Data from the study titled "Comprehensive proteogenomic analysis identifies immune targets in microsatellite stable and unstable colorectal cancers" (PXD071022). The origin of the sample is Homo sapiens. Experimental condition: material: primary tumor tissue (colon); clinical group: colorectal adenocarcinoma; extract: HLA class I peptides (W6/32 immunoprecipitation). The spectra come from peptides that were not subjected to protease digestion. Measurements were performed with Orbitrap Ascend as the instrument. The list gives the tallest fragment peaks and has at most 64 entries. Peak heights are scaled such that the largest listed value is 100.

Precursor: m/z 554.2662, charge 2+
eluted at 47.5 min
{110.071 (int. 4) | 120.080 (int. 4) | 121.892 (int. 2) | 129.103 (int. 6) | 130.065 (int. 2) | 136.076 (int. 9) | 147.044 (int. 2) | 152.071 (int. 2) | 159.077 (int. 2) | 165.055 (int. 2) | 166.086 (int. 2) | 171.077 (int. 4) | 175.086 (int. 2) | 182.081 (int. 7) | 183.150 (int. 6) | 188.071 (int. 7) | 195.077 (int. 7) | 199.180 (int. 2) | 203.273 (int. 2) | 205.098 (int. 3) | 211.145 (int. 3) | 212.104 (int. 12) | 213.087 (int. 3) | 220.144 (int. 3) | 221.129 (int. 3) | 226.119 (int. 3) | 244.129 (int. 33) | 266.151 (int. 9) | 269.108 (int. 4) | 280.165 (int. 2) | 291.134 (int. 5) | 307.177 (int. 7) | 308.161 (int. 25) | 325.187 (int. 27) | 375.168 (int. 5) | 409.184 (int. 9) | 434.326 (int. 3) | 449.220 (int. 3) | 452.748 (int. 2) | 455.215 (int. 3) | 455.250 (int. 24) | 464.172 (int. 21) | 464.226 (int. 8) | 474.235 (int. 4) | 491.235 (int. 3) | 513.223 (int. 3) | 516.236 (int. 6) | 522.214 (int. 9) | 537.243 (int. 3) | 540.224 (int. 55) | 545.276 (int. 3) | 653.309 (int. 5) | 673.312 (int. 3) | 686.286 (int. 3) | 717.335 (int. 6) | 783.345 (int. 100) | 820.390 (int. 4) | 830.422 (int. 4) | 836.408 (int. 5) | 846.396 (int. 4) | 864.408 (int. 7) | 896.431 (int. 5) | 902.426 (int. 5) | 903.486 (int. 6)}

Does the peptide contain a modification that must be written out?
None to report.

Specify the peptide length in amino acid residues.
Peptide length = 11 residues.

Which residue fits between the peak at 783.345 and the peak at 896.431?
The spacing comes out at 113.086. That corresponds to leucine or isoleucine (L/I), residue mass 113.084.

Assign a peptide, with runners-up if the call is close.
  NPLPSSHMPGA (confidence 99%)

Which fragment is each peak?
m/z 244.129: y3
m/z 375.168: y4
m/z 686.286: y7
m/z 783.345: y8
m/z 896.431: y9
m/z 212.104: b2
m/z 325.187: b3
m/z 864.408: b8
m/z 226.119: y3-H2O
m/z 291.134: y6-H2O(2+)
m/z 195.077: b2-NH3
m/z 307.177: b3-H2O
m/z 308.161: b3-NH3
m/z 846.396: b8-H2O
m/z 836.408: a8
m/z 183.150: internal PL-CO
m/z 211.145: internal PL
m/z 269.108: internal HM
m/z 409.184: internal PSSH
m/z 540.224: internal PSSHM
m/z 110.071: imm. H